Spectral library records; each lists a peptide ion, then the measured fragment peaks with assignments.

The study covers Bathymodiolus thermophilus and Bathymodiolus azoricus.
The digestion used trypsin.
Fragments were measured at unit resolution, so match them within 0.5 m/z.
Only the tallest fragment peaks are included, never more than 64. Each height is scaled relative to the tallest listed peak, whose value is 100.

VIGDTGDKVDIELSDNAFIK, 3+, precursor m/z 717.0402
486.19:5 b5
501.05:7
519.00:5
543.28:8 b6
557.33:7 b11++
570.19:6
592.36:6 y5
608.03:14
613.54:8
614.29:7
622.04:33 b12++
642.04:8
651.24:5
658.55:8
661.05:6
664.24:7
669.48:7
672.24:5
678.39:38 b13++
679.13:7
699.22:6
700.15:6
704.97:22
705.77:12
707.56:28
708.39:18
779.49:7 b15++
794.43:55 y7
795.46:23 y7 13C
823.96:8
832.56:5 y15++
833.44:13
834.52:5
835.51:5
843.55:5
858.09:8
863.53:7
864.45:8
872.26:11 b17++
873.08:6
874.75:5
883.24:11 y16++
907.52:23 y8
908.55:14 y8 13C
940.31:7
945.65:26 b18++
960.28:31
961.20:14
962.22:8
963.17:5
968.92:63 y18++
969.54:100
970.62:5
988.60:8
993.18:10 b19-H2O++
1000.61:13 b10
1002.20:61 b19++
1003.04:25
1026.01:9 y19++
1036.49:11 y9
1037.49:7 y9 13C
1113.53:7 b11
1242.64:11 b12
1243.70:15
Posterior probability: 0.99

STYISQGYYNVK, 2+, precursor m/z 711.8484
334.23:20 b3-H2O
360.44:10
373.34:13
450.37:14
465.29:20 b4
523.40:17 y4
532.43:10
552.29:17 b5
584.11:10
599.29:14
612.18:17
617.77:22
622.69:12
634.78:13
637.82:14
655.17:42
656.13:18
658.37:18
659.38:11
662.37:16 b6-H2O
667.49:32
668.28:17
680.26:22 b6
688.32:11
689.08:14
689.89:10
693.28:20
694.40:60
697.28:11
700.43:24
702.58:71 precursor-H2O++
703.29:25
743.38:26 y6
744.46:11 y6 13C
803.86:29
827.45:36
858.54:17
861.39:83
862.07:13
871.51:15 y7
872.53:16
874.32:11
883.45:12 b8-NH3
892.25:11
900.71:17
903.40:11
916.71:28
918.03:86
941.18:17
944.52:10
949.68:15
951.90:61
958.48:67 y8
959.46:22 y8 13C
977.53:12
992.67:15
1001.22:100
1001.97:30
1011.03:10
1049.45:17
1050.47:18
1071.55:36 y9
1093.00:11
1180.57:10
Posterior probability: 0.99